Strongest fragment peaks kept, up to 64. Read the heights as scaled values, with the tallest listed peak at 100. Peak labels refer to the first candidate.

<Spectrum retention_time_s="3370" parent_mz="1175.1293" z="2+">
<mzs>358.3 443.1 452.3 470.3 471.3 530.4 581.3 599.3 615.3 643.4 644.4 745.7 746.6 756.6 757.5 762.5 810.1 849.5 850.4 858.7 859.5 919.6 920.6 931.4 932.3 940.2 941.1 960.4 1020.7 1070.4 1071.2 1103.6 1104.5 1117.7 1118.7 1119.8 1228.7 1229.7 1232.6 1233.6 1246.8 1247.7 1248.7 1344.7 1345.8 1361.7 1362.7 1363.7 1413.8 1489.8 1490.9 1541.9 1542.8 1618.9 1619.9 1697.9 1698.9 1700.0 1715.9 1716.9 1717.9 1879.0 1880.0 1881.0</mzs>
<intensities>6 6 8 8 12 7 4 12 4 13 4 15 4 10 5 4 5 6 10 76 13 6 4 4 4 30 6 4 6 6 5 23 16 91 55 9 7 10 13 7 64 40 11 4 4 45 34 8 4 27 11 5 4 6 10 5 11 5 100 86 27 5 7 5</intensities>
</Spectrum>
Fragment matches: 358.3 [b3] | 443.1 [a4] | 471.3 [b4] | 530.4 [y4] | 643.4 [y5] | 644.4 [y5+i] | 745.7 [y12^2] | 756.6 [y6] | 757.5 [y6+i] | 810.1 [y13^2] | 849.5 [y14-H2O^2] | 858.7 [y14^2] | 919.6 [y7] | 940.2 [y15^2] | 960.4 [a8] | 1020.7 [y8] | 1070.4 [y17^2] | 1103.6 [b9] | 1104.5 [b9+i] | 1117.7 [y9] | 1118.7 [y9+i] | 1228.7 [y10-H2O] | 1229.7 [y10-NH3] | 1232.6 [b10] | 1233.6 [b10+i] | 1246.8 [y10] | 1247.7 [y10+i] | 1344.7 [y11-NH3] | 1345.8 [y11-NH3+i] | 1361.7 [y11] | 1362.7 [y11+i] | 1413.8 [b12-NH3] | 1489.8 [y12] | 1490.9 [y12+i] | 1618.9 [y13] | 1697.9 [y14-H2O] | 1698.9 [y14-NH3] | 1700.0 [y14-NH3+i] | 1715.9 [y14] | 1716.9 [y14+i] | 1879.0 [y15] | 1880.0 [y15+i]
Candidates, best first:
1) [Gln->pyro-Glu]-QVFLYPEKDEPTYILNIKR	0.99
Elemental formula: C111H169N25O31 | Monoisotopic mass: 2348.2416 Da | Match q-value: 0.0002 | From protein: Apolipoprotein B-100 (APOB, P04114) | Position in protein: 140-158 | Measured neutral mass: 2348.244 Da

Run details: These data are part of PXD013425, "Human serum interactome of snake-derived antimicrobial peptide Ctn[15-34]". Biological source: Homo sapiens. The digesting enzyme was trypsin. How were the spectra acquired? On LTQ Orbitrap Velos, using CID. The fragment scans are low resolution (about ±0.5 m/z).